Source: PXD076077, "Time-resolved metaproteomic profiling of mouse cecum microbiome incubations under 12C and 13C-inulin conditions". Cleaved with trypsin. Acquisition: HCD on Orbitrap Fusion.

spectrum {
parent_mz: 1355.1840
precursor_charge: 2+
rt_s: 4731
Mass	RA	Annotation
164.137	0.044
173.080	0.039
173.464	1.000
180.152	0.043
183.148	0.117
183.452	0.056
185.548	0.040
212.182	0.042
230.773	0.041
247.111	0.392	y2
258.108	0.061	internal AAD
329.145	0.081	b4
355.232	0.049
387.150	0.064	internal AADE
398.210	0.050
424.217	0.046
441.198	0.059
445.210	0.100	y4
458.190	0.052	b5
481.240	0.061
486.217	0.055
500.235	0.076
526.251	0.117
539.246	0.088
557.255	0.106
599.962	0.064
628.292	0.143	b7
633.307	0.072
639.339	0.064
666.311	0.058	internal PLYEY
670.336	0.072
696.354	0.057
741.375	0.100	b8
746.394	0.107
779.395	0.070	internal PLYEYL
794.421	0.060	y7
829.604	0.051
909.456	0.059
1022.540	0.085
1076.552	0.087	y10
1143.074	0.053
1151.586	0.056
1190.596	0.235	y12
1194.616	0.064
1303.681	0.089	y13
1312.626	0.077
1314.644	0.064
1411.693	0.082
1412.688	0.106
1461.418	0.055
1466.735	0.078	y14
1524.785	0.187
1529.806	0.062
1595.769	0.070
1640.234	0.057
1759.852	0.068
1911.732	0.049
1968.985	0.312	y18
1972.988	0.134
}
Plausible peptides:
1) AAADELGLPLYEYLGGPNAHVLPTPM: 90%
Mods: none
Elemental formula: C124H189N29O37S
Error: +0.5 ppm
Cleavages seen: 11 of 25
Precursor neutral mass: 2708.353 Da
Cleavage: one end was not made by the enzyme